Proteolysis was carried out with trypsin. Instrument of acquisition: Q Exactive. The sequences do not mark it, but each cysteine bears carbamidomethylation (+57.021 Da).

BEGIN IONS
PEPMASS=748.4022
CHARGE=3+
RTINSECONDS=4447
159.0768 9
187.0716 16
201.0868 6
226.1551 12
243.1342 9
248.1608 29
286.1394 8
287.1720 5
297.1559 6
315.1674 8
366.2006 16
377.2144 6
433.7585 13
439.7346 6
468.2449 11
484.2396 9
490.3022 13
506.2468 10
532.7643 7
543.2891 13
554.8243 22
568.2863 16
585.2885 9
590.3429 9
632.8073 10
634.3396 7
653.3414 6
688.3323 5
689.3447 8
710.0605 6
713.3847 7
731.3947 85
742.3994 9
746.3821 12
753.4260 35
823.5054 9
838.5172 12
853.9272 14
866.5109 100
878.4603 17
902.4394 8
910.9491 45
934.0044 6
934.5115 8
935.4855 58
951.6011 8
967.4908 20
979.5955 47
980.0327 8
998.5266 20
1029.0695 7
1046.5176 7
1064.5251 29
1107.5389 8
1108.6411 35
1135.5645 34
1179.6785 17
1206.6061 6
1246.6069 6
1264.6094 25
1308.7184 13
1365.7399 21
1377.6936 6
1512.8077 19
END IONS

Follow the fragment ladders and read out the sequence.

For the precursor at m/z 748.4022 in charge state 3+, the neutral mass is 2242.185 Da.

Stepping through the y ions from the C-terminus, beginning from water plus a proton (19.018):
y2 248.1608: +229.1430 = possibly K + T (order not shown)
y4 506.2468: +258.0860 = maybe E + E
y5 634.3396: +128.0928 = K
y6 731.3947: +97.0551 = P
y7 878.4603: +147.0656 = F
y8 935.4855: +57.0252 = G
y9 1064.5251: +129.0396 = E
y10 1135.5645: +71.0394 = A
y11 1264.6094: +129.0449 = E
y12 1377.6936: +113.0842 = L/I
From: last y ion; to: whole peptide (MH+); difference: 865.50 = an open gap

b series (read from the N-terminus; start 1.007, a proton):
b 187.0716: +186.0643 = possibly W, or A + D, or E + G (order not shown)
b 286.1394: +99.0678 = V
b 543.2891: +257.1497 = possibly E + K, or R + T (order not shown)
b 753.4260: +210.1369 = possibly L/I + P (order not shown)
b 866.5109: +113.0849 = L/I
b 979.5955: +113.0846 = L/I
b 1108.6411: +129.0456 = E
b 1179.6785: +71.0374 = A
b 1308.7184: +129.0399 = E
b 1365.7399: +57.0215 = G
b 1512.8077: +147.0678 = F

What the steps support is <186.0643>V<257.1497><210.1369>LLEAEGFPK<258.0860><229.1430>; they leave the rest open. Any L could be I.

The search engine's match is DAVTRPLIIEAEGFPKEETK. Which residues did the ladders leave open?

The gap of 186.0643 is DA, calculated 186.064.
The gap of 257.1497 is TR, calculated 257.149.
The gap of 210.1369 is PL, calculated 210.137.
The gap of 258.0860 is EE, calculated 258.085.
The gap of 229.1430 is TK, calculated 229.143.
The peptide's calculated mass is 2242.185 Da.

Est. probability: 99%
Annotated peaks: y2 248.1608 | y4 506.2468 | y5 634.3396 | y6 731.3947 | y6++ 366.2006 | y7 878.4603 | y7++ 439.7346 | y8 935.4855 | y8++ 468.2449 | y9 1064.5251 | y9++ 532.7643 | y10 1135.5645 | y10++ 568.2863 | y11 1264.6094 | y11++ 632.8073 | y12 1377.6936 | y12++ 689.3447 | y18++ 1029.0695 | y19+++ 710.0605 | b2 187.0716 | b3 286.1394 | b5 543.2891 | b7 753.4260 | b7++ 377.2144 | b8 866.5109 | b8++ 433.7585 | b9 979.5955 | b9++ 490.3022 | b10 1108.6411 | b10++ 554.8243 | b11 1179.6785 | b11++ 590.3429 | b12 1308.7184 | b13 1365.7399 | b14 1512.8077 | b17++ 934.0044 | b18++ 998.5266 | y6-H2O 713.3847 | y9-H2O 1046.5176 | y11-H2O 1246.6069 | a2 159.0768 | a8 838.5172 | a9 951.6011 | prec-H2O+++ 742.3994 | int(EA) 201.0868 | int(PK) 226.1551 | int(IE) 243.1342 | int(PKEE) 484.2396 | int(PKEET) 585.2885 | b17++ M+1 934.5115